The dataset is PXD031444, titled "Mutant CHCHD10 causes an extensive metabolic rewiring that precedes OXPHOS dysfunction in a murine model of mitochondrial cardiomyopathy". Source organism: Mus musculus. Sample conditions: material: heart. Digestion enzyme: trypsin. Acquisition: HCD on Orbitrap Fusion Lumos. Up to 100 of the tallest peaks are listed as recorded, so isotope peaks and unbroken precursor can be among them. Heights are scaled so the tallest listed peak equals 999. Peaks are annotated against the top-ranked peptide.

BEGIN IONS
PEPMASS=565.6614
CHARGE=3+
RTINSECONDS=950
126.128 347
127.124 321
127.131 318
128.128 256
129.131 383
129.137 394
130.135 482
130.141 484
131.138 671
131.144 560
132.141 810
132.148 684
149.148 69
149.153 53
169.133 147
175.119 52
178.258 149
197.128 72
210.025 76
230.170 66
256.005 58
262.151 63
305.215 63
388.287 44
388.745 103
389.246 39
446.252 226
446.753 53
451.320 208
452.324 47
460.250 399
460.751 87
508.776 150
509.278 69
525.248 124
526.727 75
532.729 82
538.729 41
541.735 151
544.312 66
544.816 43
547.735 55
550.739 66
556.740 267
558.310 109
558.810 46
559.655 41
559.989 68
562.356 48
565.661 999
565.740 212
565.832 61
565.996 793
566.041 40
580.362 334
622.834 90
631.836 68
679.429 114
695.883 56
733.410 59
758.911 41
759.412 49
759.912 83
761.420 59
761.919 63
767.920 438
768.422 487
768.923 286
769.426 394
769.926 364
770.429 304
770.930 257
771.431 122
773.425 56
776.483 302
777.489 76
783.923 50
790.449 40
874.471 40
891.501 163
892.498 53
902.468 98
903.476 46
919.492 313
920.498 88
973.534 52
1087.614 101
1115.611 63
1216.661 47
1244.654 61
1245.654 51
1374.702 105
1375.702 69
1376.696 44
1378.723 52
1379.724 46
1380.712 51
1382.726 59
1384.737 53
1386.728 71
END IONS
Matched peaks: y1 +K(tmtpro) = 451.320, y2 +E = 580.362, y3 +V = 679.429, y4 +P = 776.483, y4^2+ = 388.745, b5 = 790.449, b6 +E = 919.492, b6^2+ = 460.250, b7^2+ +P = 508.776, b8 +V = 1115.611, b8^2+ = 558.310, b9 +E = 1244.654, b9^2+ = 622.834, y2-H2O = 562.356, b5-NH3 = 773.425, b6-NH3 = 902.468, a6 = 891.501, a8 = 1087.614, a9 = 1216.661, precursor-H2O^3+ = 559.655, precursor-NH3^3+ = 559.989, precursor^3+ = 565.661, cleaved tag = 305.215, tag reporter = 126.128, tag reporter = 127.124, tag reporter = 127.131, tag reporter = 128.128, tag reporter = 129.131, tag reporter = 129.137, tag reporter = 130.135, tag reporter = 130.141, tag reporter = 131.138, tag reporter = 131.144, tag reporter = 132.141, tag reporter = 132.148, y4^2+ 13C = 389.246, y1 13C = 452.324, b6^2+ 13C = 460.751, b7^2+ 13C = 509.278, b8^2+ 13C = 558.810, precursor^3+ 13C = 565.996, y4 13C = 777.489, a6 13C = 892.498, b6-NH3 13C = 903.476, b6 13C = 920.498, b9 13C = 1245.654
Possible sequences: {"(tmtpro)-RASNGEPVEK(tmtpro)": "99%"}
Intensity explained: 64%
Bond coverage: 5 of 9
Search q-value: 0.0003
Protein match: Migration and invasion enhancer 1 (Mien1, Q9CQ86)
Measured neutral mass: 1693.962 Da